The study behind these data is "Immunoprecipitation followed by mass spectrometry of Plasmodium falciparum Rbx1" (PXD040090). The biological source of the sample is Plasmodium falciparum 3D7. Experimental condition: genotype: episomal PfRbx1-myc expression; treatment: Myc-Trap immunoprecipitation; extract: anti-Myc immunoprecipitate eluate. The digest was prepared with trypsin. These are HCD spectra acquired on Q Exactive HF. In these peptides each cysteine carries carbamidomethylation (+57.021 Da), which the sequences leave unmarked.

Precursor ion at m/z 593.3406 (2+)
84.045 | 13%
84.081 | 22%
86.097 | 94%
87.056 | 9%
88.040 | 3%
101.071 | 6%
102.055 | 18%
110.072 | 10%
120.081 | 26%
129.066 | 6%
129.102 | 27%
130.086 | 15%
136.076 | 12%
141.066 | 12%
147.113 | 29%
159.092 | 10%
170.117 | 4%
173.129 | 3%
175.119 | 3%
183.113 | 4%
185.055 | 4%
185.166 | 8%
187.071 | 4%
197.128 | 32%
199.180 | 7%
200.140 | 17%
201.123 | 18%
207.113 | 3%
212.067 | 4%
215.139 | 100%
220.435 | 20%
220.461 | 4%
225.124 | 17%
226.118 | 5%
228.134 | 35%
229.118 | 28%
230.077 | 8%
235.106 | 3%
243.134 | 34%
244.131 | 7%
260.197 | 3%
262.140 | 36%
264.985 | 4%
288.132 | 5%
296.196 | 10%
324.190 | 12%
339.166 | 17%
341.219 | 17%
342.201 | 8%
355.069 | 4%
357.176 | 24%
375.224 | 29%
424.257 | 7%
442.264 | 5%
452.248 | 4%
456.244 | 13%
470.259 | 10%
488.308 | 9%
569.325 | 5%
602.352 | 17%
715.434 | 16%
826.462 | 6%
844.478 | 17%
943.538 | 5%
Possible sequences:
1) ELVEINILDK	0.99
Calculated monoisotopic mass: 1184.6653 Da
Source protein: Vesicle-fusing ATPase (PF3D7_0303000, O77313)
Species: Plasmodium falciparum
Observed mass: 1184.667 Da
Order taken from the database: E1-L2
Identified fragments:
a2	215.14
L/I immonium	86.10
y2	262.14
int IN	228.13
b2	243.13
y3	375.22
y1	147.11
int VE	229.12
y1-18	129.10
int EIN	357.18
K-17 immonium	84.08
int VE-28	201.12
a1	102.06
int EIN-18	339.17
int IN-28	200.14
int INI	341.22
y7	844.48
b2-18	225.12
y5	602.35
y6	715.43
y1-17	130.09
int VEIN	456.24
E-18 immonium	84.05
b3-18	324.19
int EINI	470.26
N immonium	87.06
y4	488.31
b3	342.20
y2-18	244.13
y7-18	826.46
y8	943.54
D immonium	88.04